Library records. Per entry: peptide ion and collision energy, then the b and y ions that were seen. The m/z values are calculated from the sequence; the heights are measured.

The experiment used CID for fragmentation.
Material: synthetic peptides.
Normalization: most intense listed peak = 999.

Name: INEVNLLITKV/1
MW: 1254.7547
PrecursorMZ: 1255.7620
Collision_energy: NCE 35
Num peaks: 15
357.177 19 b3+
456.245 149 b4+
460.313 120 y4+
570.288 473 b5+
573.397 336 y5+
683.372 939 b6+
686.481 78 y6+
796.456 999 b7+
800.524 288 y7+
899.592 220 y8+
909.540 545 b8+
1010.588 287 b9+
1028.635 40 y9+
1138.683 115 b10+
1142.678 35 y10+

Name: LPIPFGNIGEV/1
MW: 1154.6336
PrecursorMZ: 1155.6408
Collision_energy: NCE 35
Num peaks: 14
417.234 15 y4+
421.281 1 b4+
531.277 6 y5+
568.349 29 b5+
588.299 8 y6+
625.371 65 b6+
735.367 14 y7+
739.414 66 b7+
832.420 999 y8+
852.498 149 b8+
909.519 32 b9+
945.504 94 y9+
1038.562 182 b10+
1042.557 44 y10+

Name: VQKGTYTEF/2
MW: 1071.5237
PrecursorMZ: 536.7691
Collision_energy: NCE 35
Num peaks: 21
166.086 181 y1+
207.129 3 b4++
228.134 371 b2+
295.129 95 y2+
339.184 14 b6++
356.229 77 b3+
389.708 33 b7++
396.177 180 y3+
413.251 52 b4+
423.206 89 y7++
454.230 876 b8++
487.235 188 y8++
514.298 312 b5+
559.240 133 y4+
660.288 52 y5+
677.362 292 b6+
717.309 131 y6+
778.409 324 b7+
845.404 999 y7+
907.452 536 b8+
973.463 86 y8+

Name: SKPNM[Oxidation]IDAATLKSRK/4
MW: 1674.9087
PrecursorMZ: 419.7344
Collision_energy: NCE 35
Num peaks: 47
130.753 1 y3+++
147.113 11 y1+
152.111 1 y2++
157.097 7 b3++
173.452 4 y4+++
211.147 4 y5+++
214.119 3 b4++
216.134 118 b2+
268.508 3 y7+++
287.636 211 b5++
292.187 13 y8+++
303.214 6 y2+
313.187 12 b3+
316.216 4 y5++
330.529 81 y9+++
344.178 150 b6++
366.740 16 y6++
368.224 60 y10+++
390.246 26 y3+
401.692 46 b7++
402.259 75 y7++
427.230 27 b4+
429.564 13 b12+++
437.210 8 b8++
437.777 153 y8++
455.250 18 y12+++
458.575 14 b13+++
487.601 999 y13+++
495.291 970 y9++
510.608 38 b14+++
518.341 10 y4+
523.253 33 b10++
530.299 55 y14+++
551.833 468 y10++
574.265 105 b5+
625.350 17 y11++
631.425 5 y5+
682.372 4 y12++
687.349 7 b6+
687.358 7 b13++
732.473 1 y6+
765.409 1 b14++
802.376 2 b7+
873.413 1 b8+
874.547 1 y8+
989.574 1 y9+
1045.498 1 b10+

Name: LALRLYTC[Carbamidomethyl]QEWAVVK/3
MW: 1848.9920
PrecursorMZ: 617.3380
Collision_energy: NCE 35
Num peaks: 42
173.128 1 y3++
185.128 20 b2+
246.181 74 y2+
284.202 2 b5++
298.213 7 b3+
301.687 4 y5++
345.250 46 y3+
365.734 34 b6++
366.208 13 y6++
416.258 139 b7++
416.287 139 y4+
430.237 48 y7++
454.314 50 b4+
496.273 105 b8++
510.253 164 y8++
560.303 323 b9++
560.776 323 y9++
567.398 67 b5+
602.366 392 y5+
624.824 85 b10++
642.308 47 y10++
698.850 32 y11++
717.864 68 b11++
730.461 228 b6+
731.409 369 y6+
753.382 119 b12++
776.901 54 y12++
802.916 227 b13++
831.509 164 b7+
833.443 999 y13++
852.451 212 b14++
859.467 276 y7+
868.961 128 y14++
991.539 59 b8+
1019.498 68 y8+
1119.598 19 b9+
1120.546 60 y9+
1248.641 16 b10+
1283.609 2 y10+
1434.720 1 b11+
1505.757 1 b12+
1604.825 2 b13+

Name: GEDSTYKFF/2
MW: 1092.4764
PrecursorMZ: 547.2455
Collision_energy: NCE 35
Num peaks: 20
166.086 236 y1+
187.071 151 b2+
302.098 161 b3+
313.155 606 y2+
353.184 8 y5++
389.130 121 b4+
391.172 18 b7++
396.700 2 y6++
441.250 246 y3+
454.213 81 y7++
464.706 120 b8++
490.178 154 b5+
518.735 21 y8++
604.313 456 y4+
653.241 300 b6+
705.361 237 y5+
781.336 436 b7+
792.393 229 y6+
907.420 457 y7+
928.405 999 b8+

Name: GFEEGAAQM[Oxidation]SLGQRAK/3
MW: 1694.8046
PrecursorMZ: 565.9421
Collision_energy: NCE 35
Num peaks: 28
205.097 92 b2+
218.150 1 y2+
251.658 1 y4++
280.169 5 y5++
334.140 37 b3+
336.711 4 y6++
374.251 1 y3+
380.227 5 y7++
453.745 13 y8++
463.182 64 b4+
502.310 7 y4+
517.774 64 y9++
520.204 16 b5+
553.293 160 y10++
588.811 97 y11++
591.241 17 b6+
617.322 463 y12++
662.278 11 b7+
681.843 518 y13++
739.838 1 b14++
746.365 999 y14++
759.447 1 y7+
790.337 3 b8+
906.483 1 y8+
937.372 1 b9+
1024.404 1 b10+
1034.541 1 y9+
1137.488 1 b11+

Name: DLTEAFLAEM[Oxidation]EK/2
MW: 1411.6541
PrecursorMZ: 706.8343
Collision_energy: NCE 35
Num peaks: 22
229.118 19 b2+
276.155 21 y2+
330.166 40 b3+
423.191 305 y3+
442.215 15 y7++
459.209 35 b4+
530.246 201 b5+
542.255 107 y9++
552.233 999 y4+
592.779 392 y10++
623.271 757 y5+
677.314 244 b6+
736.355 438 y6+
790.398 418 b7+
861.435 438 b8+
883.423 510 y7+
954.460 308 y8+
990.478 203 b9+
1083.503 161 y9+
1137.513 83 b10+
1184.550 134 y10+
1266.556 145 b11+

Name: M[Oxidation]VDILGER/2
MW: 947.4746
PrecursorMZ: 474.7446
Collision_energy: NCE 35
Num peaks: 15
175.119 100 y1+
247.111 256 b2+
294.179 6 y5++
304.162 53 y2+
361.183 524 y3+
362.138 295 b3+
401.227 48 y7++
474.267 2 y4+
475.222 5 b4+
587.351 245 y5+
588.306 296 b5+
645.328 38 b6+
702.378 999 y6+
774.370 56 b7+
801.446 71 y7+

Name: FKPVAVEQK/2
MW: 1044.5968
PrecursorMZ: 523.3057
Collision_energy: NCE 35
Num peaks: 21
147.113 1 y1+
272.168 1 b5++
275.171 20 y2+
276.171 254 b2+
321.702 1 b6++
373.223 3 b3+
385.724 53 y7++
386.224 53 b7++
404.214 9 y3+
449.771 10 y8++
450.253 8 b8++
472.292 5 b4+
503.282 11 y4+
543.329 5 b5+
574.320 18 y5+
642.397 14 b6+
673.388 8 y6+
770.441 999 y7+
771.440 331 b7+
898.536 3 y8+
899.499 8 b8+

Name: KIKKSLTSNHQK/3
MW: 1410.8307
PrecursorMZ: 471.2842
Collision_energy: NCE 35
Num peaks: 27
147.113 21 y1+
242.186 13 b2+
249.692 17 b4++
275.171 53 y2+
307.156 24 y5++
349.750 75 b6++
357.680 74 y6++
370.281 16 b3+
400.274 113 b7++
412.230 36 y3+
443.790 80 b8++
457.738 96 y8++
498.376 31 b4+
500.811 17 b9++
526.273 46 y4+
569.341 293 b10++
585.833 307 y10++
613.305 126 y5+
633.370 512 b11++
642.375 999 y11++
698.492 4 b6+
714.353 103 y6+
799.540 5 b7+
827.437 12 y7+
914.469 51 y8+
1042.564 23 y9+
1137.674 2 b10+

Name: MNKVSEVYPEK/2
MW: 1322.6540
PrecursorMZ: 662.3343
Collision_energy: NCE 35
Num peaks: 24
246.091 68 b2+
276.155 22 y2+
345.168 1 b6++
373.208 403 y3+
374.186 167 b3+
426.211 4 y7++
473.254 388 b4+
475.745 1 y8++
476.234 1 b8++
536.271 342 y4+
539.793 480 y9++
560.286 66 b5+
596.814 190 y10++
635.340 185 y5+
689.329 94 b6+
764.383 111 y6+
788.397 215 b7+
851.415 999 y7+
950.483 759 y8+
951.460 662 b8+
1048.513 19 b9+
1078.578 149 y9+
1177.556 81 b10+
1192.621 34 y10+

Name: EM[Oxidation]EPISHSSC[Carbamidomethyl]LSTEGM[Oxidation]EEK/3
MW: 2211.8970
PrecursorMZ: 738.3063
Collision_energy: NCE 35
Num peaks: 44
276.155 53 y2+
276.620 53 y4++
277.085 47 b2+
305.131 5 y5++
369.652 7 y6++
405.198 78 y3+
406.128 42 b3+
420.176 67 y7++
420.681 67 b7++
463.692 101 y8++
464.197 56 b8++
503.181 21 b4+
520.234 64 y9++
552.233 103 y4+
587.729 111 b10++
600.250 122 y10++
609.255 999 y5+
616.265 90 b5+
644.271 467 b11++
687.282 44 y12++
687.787 354 b12++
703.297 49 b6+
738.297 6 y6+
738.311 6 b13++
755.811 34 y13++
799.327 102 y14++
802.832 264 b14++
839.345 729 y7+
840.356 310 b7+
904.396 552 y16++
904.860 552 b16++
926.377 892 y8+
927.388 422 b8+
969.382 353 b17++
1014.420 51 b9+
1033.903 78 b18++
1039.461 142 y9+
1174.450 27 b10+
1199.492 51 y10+
1286.524 3 y11+
1287.534 29 b11+
1373.556 7 y12+
1374.566 13 b12+
1475.614 2 b13+

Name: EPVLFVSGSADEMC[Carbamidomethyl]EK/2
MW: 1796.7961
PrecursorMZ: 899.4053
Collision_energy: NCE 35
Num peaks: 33
276.155 6 y2+
326.171 4 b3+
436.186 48 y3+
439.255 18 b4+
513.697 1 y9++
557.213 5 y10++
567.227 73 y4+
586.324 63 b5+
606.747 10 y11++
680.281 24 y12++
685.392 113 b6+
696.269 70 y5+
736.823 126 y13++
772.424 72 b7+
786.358 18 y14++
811.296 151 y6+
829.445 29 b8+
834.884 14 y15++
882.333 146 y7+
916.477 20 b9+
969.365 162 y8+
987.515 23 b10+
1026.387 554 y9+
1102.542 29 b11+
1113.419 999 y10+
1212.487 618 y11+
1231.584 31 b12+
1359.556 284 y12+
1362.625 26 b13+
1472.640 74 y13+
1522.655 9 b14+
1571.708 9 y14+
1651.698 16 b15+